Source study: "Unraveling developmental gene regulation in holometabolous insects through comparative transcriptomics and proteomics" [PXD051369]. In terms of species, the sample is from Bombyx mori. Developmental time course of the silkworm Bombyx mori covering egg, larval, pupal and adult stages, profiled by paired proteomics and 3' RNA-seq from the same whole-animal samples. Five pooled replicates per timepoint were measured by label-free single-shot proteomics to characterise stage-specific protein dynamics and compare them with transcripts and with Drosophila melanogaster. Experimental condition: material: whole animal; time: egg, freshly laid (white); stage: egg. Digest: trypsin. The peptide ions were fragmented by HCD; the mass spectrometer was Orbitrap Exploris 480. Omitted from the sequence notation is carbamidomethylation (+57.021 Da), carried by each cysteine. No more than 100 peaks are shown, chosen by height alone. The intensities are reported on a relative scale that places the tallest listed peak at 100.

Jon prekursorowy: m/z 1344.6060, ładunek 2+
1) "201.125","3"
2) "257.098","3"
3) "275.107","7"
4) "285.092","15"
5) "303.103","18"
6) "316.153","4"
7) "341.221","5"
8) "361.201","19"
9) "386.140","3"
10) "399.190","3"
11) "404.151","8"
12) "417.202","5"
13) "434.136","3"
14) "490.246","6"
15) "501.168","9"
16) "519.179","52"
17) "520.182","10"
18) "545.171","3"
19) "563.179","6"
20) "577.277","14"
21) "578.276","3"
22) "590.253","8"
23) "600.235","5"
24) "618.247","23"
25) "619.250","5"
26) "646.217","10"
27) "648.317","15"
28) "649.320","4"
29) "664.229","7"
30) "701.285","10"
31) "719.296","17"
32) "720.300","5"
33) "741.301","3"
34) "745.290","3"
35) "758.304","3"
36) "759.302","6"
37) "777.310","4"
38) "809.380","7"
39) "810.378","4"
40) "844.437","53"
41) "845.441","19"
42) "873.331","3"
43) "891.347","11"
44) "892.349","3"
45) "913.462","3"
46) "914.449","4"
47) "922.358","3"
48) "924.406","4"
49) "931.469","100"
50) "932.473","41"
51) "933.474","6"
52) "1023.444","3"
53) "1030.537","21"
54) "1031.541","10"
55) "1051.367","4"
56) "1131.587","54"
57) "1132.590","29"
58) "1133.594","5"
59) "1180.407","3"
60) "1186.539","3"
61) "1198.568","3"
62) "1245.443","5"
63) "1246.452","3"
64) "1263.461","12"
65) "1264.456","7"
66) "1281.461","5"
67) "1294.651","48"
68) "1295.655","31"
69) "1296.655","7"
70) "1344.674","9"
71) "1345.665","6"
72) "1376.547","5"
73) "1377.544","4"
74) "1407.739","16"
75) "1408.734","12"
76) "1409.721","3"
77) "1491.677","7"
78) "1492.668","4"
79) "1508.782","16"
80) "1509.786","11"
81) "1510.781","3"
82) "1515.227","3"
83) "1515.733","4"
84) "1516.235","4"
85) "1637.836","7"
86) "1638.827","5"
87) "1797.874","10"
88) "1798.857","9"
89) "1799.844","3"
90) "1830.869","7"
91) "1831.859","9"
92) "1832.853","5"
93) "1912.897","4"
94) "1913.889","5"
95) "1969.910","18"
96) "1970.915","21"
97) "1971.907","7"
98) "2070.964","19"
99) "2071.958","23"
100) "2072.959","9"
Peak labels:
- 201.125: internal VT
- 275.107: a2
- 285.092: b2-H2O
- 303.103: b2
- 316.153: internal TDV
- 361.201: y2
- 386.140: b3-H2O
- 404.151: b3
- 417.202: internal TDVT
- 434.136: internal TGDC
- 490.246: y3
- 501.168: b4-H2O
- 519.179: b4
- 520.182: b4 13C
- 577.277: y4
- 578.276: y4 13C
- 590.253: a5
- 600.235: b5-H2O
- 618.247: b5
- 619.250: b5 13C
- 648.317: y5
- 649.320: y5 13C
- 701.285: b6-H2O
- 719.296: b6
- 720.300: b6 13C
- 758.304: b7-H2O
- 844.437: y7
- 845.441: y7 13C
- 873.331: b8-H2O
- 891.347: b8
- 892.349: b8 13C
- 913.462: y8-H2O
- 914.449: y8-NH3
- 931.469: y8
- 932.473: y8 13C
- 933.474: y8 13C2
- 1030.537: y9
- 1031.541: y9 13C
- 1131.587: y10
- 1132.590: y10 13C
- 1133.594: y10 13C2
- 1263.461: b11-H2O
- 1264.456: b11-H2O 13C
- 1281.461: b11
- 1294.651: y11
- 1295.655: y11 13C
- 1296.655: y11 13C2
- 1376.547: b12-H2O
- 1377.544: b12-H2O 13C
- 1407.739: y12
- 1408.734: y12 13C
- 1508.782: y13
- 1509.786: y13 13C
- 1510.781: y13 13C2
- 1637.836: y14
- 1638.827: y14 13C
- 1797.874: y15
- 1912.897: y16
- 1913.889: y16 13C
- 1969.910: y17
- 1970.915: y17 13C
- 1971.907: y17 13C2
- 2070.964: y18
- 2071.958: y18 13C
- 2072.959: y18 13C2
Peptide matches:
#1 (+26.02)-M(+15.99)ETDVTGDCETLYTVSPVASEWR	75%